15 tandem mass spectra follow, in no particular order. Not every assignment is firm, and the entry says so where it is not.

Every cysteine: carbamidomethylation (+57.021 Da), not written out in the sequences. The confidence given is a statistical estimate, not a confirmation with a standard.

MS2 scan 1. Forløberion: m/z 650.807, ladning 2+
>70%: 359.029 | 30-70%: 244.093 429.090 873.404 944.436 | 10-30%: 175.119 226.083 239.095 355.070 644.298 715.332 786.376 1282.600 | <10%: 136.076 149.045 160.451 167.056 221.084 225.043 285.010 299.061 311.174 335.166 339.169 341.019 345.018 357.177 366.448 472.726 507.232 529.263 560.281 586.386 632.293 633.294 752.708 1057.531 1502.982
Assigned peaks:
y1+: 175.119
y4+: 507.232
y5+: 644.298
y6+: 715.332
y7+: 786.376
y8+: 873.404
y9+: 944.436
y9++: 472.726
y10+: 1057.531
y10++: 529.263
b2+: 244.093
b3+: 357.177
b2-H2O+: 226.083
b3-H2O+: 339.169
Candidate sequences: {"ENIASAAHCATR": 0.99}

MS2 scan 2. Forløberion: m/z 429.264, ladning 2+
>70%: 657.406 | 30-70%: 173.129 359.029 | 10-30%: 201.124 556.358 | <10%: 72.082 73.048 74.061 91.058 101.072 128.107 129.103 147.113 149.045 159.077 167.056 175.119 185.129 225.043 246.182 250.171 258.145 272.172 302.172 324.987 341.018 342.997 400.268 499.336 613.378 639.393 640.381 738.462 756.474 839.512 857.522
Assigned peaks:
y1+: 175.119
y2+: 272.172
y3+: 400.268
y4+: 499.336
y4++: 250.171
y5+: 556.358
y6+: 657.406
y7+: 756.474
b2+: 201.124
b3+: 302.172
y6-H2O+: 639.393
y6-NH3+: 640.381
y7-H2O+: 738.462
a1+: 74.061
a2+: 173.129
p+: 857.522
internal-TG: 159.077
internal-VTG: 258.145
Imm-V: 72.082
Candidate sequences: {"TVTGVKPR": 0.99}

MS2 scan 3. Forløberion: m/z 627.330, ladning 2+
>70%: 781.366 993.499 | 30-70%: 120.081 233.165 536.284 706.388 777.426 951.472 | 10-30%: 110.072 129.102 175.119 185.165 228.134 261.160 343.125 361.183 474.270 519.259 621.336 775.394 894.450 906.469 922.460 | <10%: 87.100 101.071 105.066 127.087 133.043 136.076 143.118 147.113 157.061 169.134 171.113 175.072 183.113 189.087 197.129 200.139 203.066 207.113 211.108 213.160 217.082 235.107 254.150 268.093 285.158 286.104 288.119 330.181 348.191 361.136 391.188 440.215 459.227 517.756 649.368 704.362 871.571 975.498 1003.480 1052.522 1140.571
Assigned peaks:
y1+: 175.119
y4+: 536.284
y5+: 649.368
y6+: 706.388
y7+: 777.426
y8+: 906.469
y9+: 993.499
y10+: 1140.571
b2+: 261.160
b3+: 348.191
y4-NH3+: 519.259
y9-H2O+: 975.498
b3-H2O+: 330.181
b4-H2O+: 459.227
a2+: 233.165
internal-GL-CO: 143.118
internal-GL: 171.113
internal-SE-CO: 189.087
internal-FS-CO: 207.113
internal-SE: 217.082
internal-FS: 235.107
internal-SEA: 288.119
Imm-F: 120.081
Imm-Y: 136.076
Candidate sequences: {"LFSEAGLPTYR": 0.99}

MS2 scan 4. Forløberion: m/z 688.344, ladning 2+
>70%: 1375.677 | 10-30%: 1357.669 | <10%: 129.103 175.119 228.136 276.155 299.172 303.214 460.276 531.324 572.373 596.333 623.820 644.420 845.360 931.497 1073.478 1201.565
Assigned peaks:
y1+: 175.119
y2+: 303.214
y4+: 531.324
y7+: 931.497
y10++: 623.820
b7+: 845.360
b9+: 1073.478
b10+: 1201.565
p+: 1375.677
Candidate sequences: {"EVTDREDVEKR": 0.99}

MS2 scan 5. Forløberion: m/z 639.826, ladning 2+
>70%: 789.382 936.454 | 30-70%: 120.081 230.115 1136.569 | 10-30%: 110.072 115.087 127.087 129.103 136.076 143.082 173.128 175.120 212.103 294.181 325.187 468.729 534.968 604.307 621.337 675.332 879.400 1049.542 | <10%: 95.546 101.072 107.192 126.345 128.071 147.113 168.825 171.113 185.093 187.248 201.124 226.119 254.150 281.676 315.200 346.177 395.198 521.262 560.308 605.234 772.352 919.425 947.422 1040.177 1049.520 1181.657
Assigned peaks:
y1+: 147.113
y4+: 560.308
y5+: 675.332
y6+: 789.382
y6++: 395.198
y7+: 936.454
y7++: 468.729
y8+: 1049.542
y9+: 1136.569
b2+: 143.082
b3+: 230.115
b6+: 604.307
y1-H2O+: 129.103
y6-NH3+: 772.352
y7-NH3+: 919.425
b3-H2O+: 212.103
b4-H2O+: 325.187
a2+: 115.087
internal-SL-CO: 173.128
internal-SL: 201.124
Imm-Q: 101.072
Imm-F: 120.081
Candidate sequences: {"AASLFNDEQRK": 0.99}

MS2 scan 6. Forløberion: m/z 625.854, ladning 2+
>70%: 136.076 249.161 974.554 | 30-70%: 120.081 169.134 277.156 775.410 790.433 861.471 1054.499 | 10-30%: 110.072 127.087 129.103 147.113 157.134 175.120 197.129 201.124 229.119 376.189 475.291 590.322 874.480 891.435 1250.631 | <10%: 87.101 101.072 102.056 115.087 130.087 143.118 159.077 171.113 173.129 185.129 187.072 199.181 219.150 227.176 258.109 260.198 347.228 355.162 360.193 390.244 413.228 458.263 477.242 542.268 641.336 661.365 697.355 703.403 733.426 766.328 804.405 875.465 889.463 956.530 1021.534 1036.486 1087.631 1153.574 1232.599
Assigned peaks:
y1+: 147.113
y2+: 260.198
y3+: 347.228
y4+: 475.291
y5+: 590.322
y6+: 703.403
y7+: 790.433
y8+: 861.471
y9+: 974.554
y10+: 1087.631
b2+: 277.156
b3+: 390.244
y1-H2O+: 129.103
y1-NH3+: 130.087
y4-NH3+: 458.263
a2+: 249.161
internal-LA-CO: 157.134
internal-AS: 159.077
internal-SL-CO: 173.129
internal-LA: 185.129
internal-LL-CO: 199.181
internal-SL: 201.124
internal-LL: 227.176
internal-LD: 229.119
Imm-Q: 101.072
Imm-Y: 136.076
Candidate sequences: {"YLLASLDQSLK": 0.50, "YLIASLDQSLK": 0.50}
These differ only by I and L, which have the same mass.

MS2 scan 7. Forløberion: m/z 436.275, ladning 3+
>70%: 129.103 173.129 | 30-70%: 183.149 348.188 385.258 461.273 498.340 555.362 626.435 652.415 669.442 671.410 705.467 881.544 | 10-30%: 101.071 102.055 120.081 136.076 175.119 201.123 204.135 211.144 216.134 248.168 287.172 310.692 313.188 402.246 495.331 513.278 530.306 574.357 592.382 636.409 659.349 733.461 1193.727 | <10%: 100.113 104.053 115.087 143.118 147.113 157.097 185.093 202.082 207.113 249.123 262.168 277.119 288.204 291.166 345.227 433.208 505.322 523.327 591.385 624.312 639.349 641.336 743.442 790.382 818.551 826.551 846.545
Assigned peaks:
y1+: 147.113
y2+: 204.135
y3+: 291.166
y4+: 348.188
y5+: 461.273
y6+: 574.357
y7+: 671.410
y9+: 881.544
y10++: 505.322
y12+: 1193.727
b2+: 211.144
b5+: 523.327
b5++: 262.168
b6+: 636.409
b7+: 733.461
b8+: 846.545
y1-H2O+: 129.103
a2+: 183.149
a5+: 495.331
a7+: 705.467
a8+: 818.551
internal-GSG: 202.082
internal-PSK: 313.188
internal-PLPIIG: 591.385
Candidate sequences: {"LPSKPLPIIGSGK": 0.99}

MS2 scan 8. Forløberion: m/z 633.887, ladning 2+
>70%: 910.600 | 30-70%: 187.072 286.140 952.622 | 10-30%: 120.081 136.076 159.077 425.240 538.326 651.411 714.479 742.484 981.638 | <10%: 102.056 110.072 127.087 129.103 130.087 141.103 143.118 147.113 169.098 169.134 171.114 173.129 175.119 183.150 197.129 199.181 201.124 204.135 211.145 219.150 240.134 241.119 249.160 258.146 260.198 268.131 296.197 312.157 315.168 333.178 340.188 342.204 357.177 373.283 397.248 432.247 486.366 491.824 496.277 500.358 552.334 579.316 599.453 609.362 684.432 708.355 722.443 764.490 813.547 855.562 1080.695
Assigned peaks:
y1+: 147.113
y2+: 260.198
y3+: 373.283
y4+: 486.366
y5+: 599.453
y6+: 714.479
y7+: 813.547
y8+: 910.600
y9+: 981.638
b2+: 187.072
b3+: 286.140
b4+: 357.177
y1-H2O+: 129.103
y1-NH3+: 130.087
b3-H2O+: 268.131
a2+: 159.077
a3+: 258.146
internal-AP-CO: 141.103
internal-AV-CO: 143.118
internal-AP: 169.098
internal-PV-CO: 169.134
internal-AV: 171.114
internal-PV: 197.129
internal-PVD: 312.157
internal-DLI: 342.204
internal-PVDL: 425.240
internal-PVDLI: 538.326
internal-PVDLIL: 651.411
Candidate sequences: {"DAVAPVDLILLK": 0.99}

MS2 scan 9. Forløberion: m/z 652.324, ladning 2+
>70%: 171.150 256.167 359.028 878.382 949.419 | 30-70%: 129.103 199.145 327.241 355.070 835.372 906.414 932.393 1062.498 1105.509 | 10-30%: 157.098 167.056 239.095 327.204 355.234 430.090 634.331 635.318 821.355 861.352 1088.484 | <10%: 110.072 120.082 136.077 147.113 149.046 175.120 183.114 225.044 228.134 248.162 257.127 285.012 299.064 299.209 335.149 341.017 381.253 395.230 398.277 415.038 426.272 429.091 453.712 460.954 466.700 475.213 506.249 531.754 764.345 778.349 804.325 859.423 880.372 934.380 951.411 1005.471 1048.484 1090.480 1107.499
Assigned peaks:
y1+: 175.120
y6+: 821.355
y7+: 949.419
y7++: 475.213
y8+: 1062.498
y8++: 531.754
b3+: 355.234
y6-NH3+: 804.325
y7-NH3+: 932.393
y7-NH3++: 466.700
a3+: 327.241
Candidate sequences: {"QLLQWMVDDR": 0.75}

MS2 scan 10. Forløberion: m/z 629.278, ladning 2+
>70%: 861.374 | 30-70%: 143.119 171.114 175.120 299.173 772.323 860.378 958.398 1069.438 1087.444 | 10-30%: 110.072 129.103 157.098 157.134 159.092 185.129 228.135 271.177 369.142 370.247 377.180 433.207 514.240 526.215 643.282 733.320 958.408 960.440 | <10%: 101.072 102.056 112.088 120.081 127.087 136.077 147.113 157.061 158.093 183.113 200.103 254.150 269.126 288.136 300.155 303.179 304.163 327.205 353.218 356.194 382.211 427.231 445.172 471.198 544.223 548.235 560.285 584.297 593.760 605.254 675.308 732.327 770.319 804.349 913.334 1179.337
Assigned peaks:
y1+: 175.120
y3+: 377.180
y4+: 514.240
y5+: 643.282
y6+: 772.323
y7+: 958.398
y8+: 1087.444
y8++: 544.223
y9++: 593.760
b2+: 171.114
b3+: 300.155
y1-NH3+: 158.093
y7-NH3++: 471.198
y8-H2O+: 1069.438
a2+: 143.119
internal-EWE: 445.172
Imm-E: 102.056
Imm-H: 110.072
Imm-R-NH3: 112.088
Imm-W: 159.092
Candidate sequences: {"AVEWEEHSDR": 0.99}

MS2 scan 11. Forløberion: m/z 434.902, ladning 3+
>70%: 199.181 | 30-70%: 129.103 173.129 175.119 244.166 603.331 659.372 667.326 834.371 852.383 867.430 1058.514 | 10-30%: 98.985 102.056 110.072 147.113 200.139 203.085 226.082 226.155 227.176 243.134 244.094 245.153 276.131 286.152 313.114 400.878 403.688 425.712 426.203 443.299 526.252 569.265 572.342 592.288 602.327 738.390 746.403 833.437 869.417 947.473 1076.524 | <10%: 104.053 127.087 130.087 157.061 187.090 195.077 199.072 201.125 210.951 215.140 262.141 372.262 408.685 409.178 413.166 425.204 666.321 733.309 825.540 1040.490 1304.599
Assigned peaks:
y1+: 147.113
y2+: 244.166
y3+: 372.262
y4+: 443.299
y5+: 572.342
y6+: 659.372
y7+: 746.403
y8+: 833.437
y9+: 947.473
y10+: 1076.524
b2+: 227.176
y1-H2O+: 129.103
y1-NH3+: 130.087
y2-H2O+: 226.155
y10-H2O+: 1058.514
a2+: 199.181
Imm-E: 102.056
Candidate sequences: {"LIENSSSEAKPK": 0.99}

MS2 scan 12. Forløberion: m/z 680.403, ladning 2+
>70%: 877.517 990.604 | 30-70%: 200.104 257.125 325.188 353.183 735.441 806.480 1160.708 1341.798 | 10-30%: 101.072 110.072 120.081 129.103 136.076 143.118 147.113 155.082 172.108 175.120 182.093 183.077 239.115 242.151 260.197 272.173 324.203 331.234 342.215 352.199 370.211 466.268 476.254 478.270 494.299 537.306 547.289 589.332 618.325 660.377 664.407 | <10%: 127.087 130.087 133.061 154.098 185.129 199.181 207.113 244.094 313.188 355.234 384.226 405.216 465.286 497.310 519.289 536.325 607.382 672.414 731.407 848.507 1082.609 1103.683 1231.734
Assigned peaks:
y1+: 147.113
y2+: 260.197
y3+: 331.234
y4+: 494.299
y5+: 607.382
y6+: 664.407
y7+: 735.441
y8+: 806.480
y9+: 877.517
y10+: 990.604
y11+: 1103.683
y12+: 1160.708
y13+: 1231.734
b2+: 200.104
b3+: 257.125
b4+: 370.211
y1-H2O+: 129.103
y1-NH3+: 130.087
b2-H2O+: 182.093
b2-NH3+: 183.077
b3-H2O+: 239.115
b4-H2O+: 352.199
b4-NH3+: 353.183
b5-H2O+: 465.286
b5-NH3+: 466.268
b6-H2O+: 536.325
b6-NH3+: 537.306
b10-H2O+: 848.507
b12-H2O+: 1082.609
a1+: 101.072
a2+: 172.108
a4+: 342.215
internal-LA: 185.129
internal-AGI: 242.151
internal-AAGL: 313.188
internal-AGIL: 355.234
internal-AGLY: 405.216
Imm-Y: 136.076
Candidate sequences: {"QAGILAAAGLYALK": 0.99}

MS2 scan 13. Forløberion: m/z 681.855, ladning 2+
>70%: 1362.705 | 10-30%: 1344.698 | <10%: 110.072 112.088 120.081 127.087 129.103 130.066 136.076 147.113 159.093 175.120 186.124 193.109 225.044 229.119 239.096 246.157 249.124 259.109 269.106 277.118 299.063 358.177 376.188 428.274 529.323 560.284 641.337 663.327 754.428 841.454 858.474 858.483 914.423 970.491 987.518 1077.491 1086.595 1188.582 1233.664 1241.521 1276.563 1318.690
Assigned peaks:
y1+: 175.120
y3+: 428.274
y4+: 529.323
y7+: 858.483
y8+: 987.518
y9+: 1086.595
y10+: 1233.664
b2+: 277.118
b3+: 376.188
y5-NH3+: 641.337
y6-NH3+: 754.428
y7-NH3+: 841.454
y8-NH3+: 970.491
b2-H2O+: 259.109
b3-H2O+: 358.177
a2+: 249.124
p+: 1362.705
Imm-R-NH3: 112.088
Imm-F: 120.081
Candidate sequences: {"EFVESLETPRR": 0.99}

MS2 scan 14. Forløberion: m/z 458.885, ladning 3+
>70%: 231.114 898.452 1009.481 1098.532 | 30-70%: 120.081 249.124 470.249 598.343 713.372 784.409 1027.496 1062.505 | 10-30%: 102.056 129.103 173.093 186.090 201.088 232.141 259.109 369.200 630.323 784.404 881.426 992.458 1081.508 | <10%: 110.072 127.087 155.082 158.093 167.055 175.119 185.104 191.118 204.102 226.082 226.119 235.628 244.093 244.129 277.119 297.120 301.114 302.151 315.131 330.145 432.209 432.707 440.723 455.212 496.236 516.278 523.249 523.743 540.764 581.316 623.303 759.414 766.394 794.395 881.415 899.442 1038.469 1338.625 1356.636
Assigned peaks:
y1+: 175.119
y2+: 232.141
y3+: 369.200
y3++: 185.104
y4+: 470.249
y4++: 235.628
y5+: 598.343
y6+: 713.372
y7+: 784.404
y8+: 898.452
y9+: 1027.496
y10+: 1098.532
y11++: 623.303
b2+: 277.119
y1-NH3+: 158.093
y5-NH3+: 581.316
y7-H2O+: 766.394
y8-NH3+: 881.426
y8-H2O++: 440.723
y9-H2O+: 1009.481
y10-NH3+: 1081.508
y10-H2O++: 540.764
b2-H2O+: 259.109
b3-H2O+: 330.145
a1+: 102.056
a2+: 249.124
internal-AE-CO: 173.093
internal-AE: 201.088
internal-EN-H2O: 226.082
internal-EN: 244.093
internal-DK: 244.129
internal-AEN-H2O: 297.120
internal-NAD: 301.114
internal-AEN: 315.131
Imm-H: 110.072
Imm-F: 120.081
Candidate sequences: {"EFAENADKTHGR": 0.99}

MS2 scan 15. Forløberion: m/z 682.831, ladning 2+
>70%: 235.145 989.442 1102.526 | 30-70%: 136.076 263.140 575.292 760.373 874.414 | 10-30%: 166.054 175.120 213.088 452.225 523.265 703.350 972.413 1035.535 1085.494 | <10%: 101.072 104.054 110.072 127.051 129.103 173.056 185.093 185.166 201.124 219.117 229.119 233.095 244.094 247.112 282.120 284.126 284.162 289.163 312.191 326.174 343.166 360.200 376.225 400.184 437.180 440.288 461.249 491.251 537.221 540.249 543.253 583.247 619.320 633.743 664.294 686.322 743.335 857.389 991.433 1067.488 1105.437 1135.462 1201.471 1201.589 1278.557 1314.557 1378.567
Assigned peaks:
y1+: 175.120
y3+: 360.200
y4+: 461.249
y6+: 575.292
y7+: 703.350
y8+: 760.373
y9+: 874.414
y10+: 989.442
y11+: 1102.526
y12+: 1201.589
b2+: 263.140
b3+: 376.225
b4+: 491.251
y7-NH3+: 686.322
y9-NH3+: 857.389
y10-NH3+: 972.413
y11-NH3+: 1085.494
y11-NH3++: 543.253
a2+: 235.145
internal-LD-CO: 201.124
internal-LD: 229.119
internal-LDNG: 400.184
Imm-Q: 101.072
Imm-Y: 136.076
Candidate sequences: {"YVLDNGQGGTGQR": 0.99}

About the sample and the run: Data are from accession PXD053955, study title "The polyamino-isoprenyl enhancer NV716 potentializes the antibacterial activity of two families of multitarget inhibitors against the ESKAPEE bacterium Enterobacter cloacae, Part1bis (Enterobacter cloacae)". Sample species: Enterobacter cloacae. Enzymatic digestion was performed using trypsin. The instrument in this experiment was Q Exactive Plus. Multiply charged fragments may be listed at their singly charged m/z, since the data were charge-deconvoluted.